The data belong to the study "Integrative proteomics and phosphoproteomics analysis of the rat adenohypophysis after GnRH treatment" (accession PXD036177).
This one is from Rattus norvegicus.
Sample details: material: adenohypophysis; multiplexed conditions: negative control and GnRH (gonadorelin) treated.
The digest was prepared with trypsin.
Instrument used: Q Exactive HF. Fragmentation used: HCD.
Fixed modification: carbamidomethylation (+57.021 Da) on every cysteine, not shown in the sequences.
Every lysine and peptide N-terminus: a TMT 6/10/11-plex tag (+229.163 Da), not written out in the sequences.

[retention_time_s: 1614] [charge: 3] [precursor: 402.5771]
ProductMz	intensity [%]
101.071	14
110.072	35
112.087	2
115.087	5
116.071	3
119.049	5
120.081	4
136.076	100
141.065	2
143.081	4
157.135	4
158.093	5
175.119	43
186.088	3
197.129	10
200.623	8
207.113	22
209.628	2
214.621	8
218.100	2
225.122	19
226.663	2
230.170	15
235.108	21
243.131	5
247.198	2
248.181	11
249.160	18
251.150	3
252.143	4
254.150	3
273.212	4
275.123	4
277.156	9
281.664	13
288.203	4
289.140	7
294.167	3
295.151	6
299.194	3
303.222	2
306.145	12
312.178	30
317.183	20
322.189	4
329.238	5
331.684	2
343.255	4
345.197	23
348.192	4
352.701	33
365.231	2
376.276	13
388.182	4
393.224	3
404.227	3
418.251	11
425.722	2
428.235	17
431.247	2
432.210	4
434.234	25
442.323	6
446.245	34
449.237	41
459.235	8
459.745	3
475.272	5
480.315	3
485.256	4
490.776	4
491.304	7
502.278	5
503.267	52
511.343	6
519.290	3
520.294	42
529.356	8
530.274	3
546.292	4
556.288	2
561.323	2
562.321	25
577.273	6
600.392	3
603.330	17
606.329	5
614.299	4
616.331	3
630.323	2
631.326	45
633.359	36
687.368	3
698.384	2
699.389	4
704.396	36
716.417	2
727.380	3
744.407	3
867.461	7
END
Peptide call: VLSADDK (prob. 90%)
Modified residues: only the fixed ones
Formula: C47[13C]8H94N10[15N]2O17
Error: +2.1 ppm
Backbone bonds with an ion: 6 of 6
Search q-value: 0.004
Residues whose order the peaks leave open: none
Matched peaks: 376.276 is y1 | 491.304 is y2 | 606.329 is y3 | 329.238 is b1 | 442.323 is b2 | 529.356 is b3 | 600.392 is b4 | 511.343 is b3-H2O | 230.170 is whole tag